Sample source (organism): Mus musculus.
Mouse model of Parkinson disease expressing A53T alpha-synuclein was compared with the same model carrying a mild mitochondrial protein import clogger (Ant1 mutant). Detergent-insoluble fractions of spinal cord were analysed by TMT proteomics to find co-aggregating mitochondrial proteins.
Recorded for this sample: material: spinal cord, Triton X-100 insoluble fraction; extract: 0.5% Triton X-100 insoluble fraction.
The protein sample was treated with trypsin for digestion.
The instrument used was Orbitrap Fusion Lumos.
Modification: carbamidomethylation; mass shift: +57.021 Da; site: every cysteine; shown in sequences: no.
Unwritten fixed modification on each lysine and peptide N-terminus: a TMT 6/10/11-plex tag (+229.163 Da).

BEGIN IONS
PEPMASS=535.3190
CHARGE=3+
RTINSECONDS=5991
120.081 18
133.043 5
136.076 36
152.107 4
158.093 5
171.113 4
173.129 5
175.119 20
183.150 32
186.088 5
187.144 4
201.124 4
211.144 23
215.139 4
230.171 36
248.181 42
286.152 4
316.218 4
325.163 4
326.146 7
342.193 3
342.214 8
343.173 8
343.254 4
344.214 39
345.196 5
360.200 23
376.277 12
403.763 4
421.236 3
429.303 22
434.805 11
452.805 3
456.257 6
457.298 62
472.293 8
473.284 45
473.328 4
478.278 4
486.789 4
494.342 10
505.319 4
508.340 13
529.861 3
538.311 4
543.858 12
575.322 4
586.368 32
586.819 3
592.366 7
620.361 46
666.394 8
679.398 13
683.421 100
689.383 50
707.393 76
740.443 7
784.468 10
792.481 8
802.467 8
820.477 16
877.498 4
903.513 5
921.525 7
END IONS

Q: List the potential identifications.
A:
- NIYSLTPLLGQR, confident

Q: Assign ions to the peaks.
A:
| m/z | ion |
|---|---|
| 136.076 | immonium Y |
| 158.093 | y1-NH3+ |
| 171.113 | internal-LG |
| 173.129 | internal-SL-CO |
| 175.119 | y1+ |
| 183.150 | internal-PL-CO |
| 186.088 | internal-GQ |
| 187.144 | internal-LT-CO |
| 201.124 | internal-SL |
| 211.144 | internal-PL |
| 215.139 | internal-LT |
| 230.171 | cleaved tag |
| 286.152 | y2-NH3+ |
| 316.218 | a1+ |
| 342.214 | y6++ |
| 343.173 | y3-NH3+ |
| 344.214 | b1+ |
| 360.200 | y3+ |
| 429.303 | a2+ |
| 456.257 | y4-NH3+ |
| 457.298 | b2+ |
| 473.284 | y4+ |
| 586.368 | y5+ |
| 592.366 | a3+ |
| 620.361 | b3+ |
| 666.394 | y6-NH3+ |
| 679.398 | a4+ |
| 683.421 | y6+ |
| 689.383 | b4-H2O+ |
| 707.393 | b4+ |
| 784.468 | y7+ |
| 792.481 | a5+ |
| 802.467 | b5-H2O+ |
| 820.477 | b5+ |
| 903.513 | b6-H2O+ |
| 921.525 | b6+ |

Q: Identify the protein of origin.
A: Epoxide hydrolase 1 (Ephx1, Q9D379), residues 256 to 267.

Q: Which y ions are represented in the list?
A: y1, y3, y4, y5, y6 and y7.